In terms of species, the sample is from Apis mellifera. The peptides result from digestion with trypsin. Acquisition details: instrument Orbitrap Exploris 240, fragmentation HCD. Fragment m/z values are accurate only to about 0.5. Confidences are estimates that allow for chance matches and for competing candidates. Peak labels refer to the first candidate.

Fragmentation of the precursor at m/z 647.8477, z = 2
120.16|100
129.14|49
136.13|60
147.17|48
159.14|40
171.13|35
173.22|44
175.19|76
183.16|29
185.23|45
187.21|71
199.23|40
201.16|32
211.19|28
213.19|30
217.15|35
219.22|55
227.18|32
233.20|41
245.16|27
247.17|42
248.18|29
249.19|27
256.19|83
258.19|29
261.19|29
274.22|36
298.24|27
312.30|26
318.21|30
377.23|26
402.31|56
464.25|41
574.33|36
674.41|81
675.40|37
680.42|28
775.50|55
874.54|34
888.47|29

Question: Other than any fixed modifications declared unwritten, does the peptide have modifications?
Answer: Nope.

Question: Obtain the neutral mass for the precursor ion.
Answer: Using (m/z − 1.00728) × 2, the mass is 1293.681 Da.

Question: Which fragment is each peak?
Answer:
y3 +TEK	377.23
y4 +S	464.25
y6 +PI	674.41
y7 +T	775.50
y8 +V	874.54
b2 +SS	175.19
b3 +V	274.22
y1-H2O	129.14
y2-H2O	258.19
b3-H2O	256.19
y1 or a2	147.17
immonium F	120.16
y6 M+1	675.40

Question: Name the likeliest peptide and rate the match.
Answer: SSVFVTPISTEK (0.99)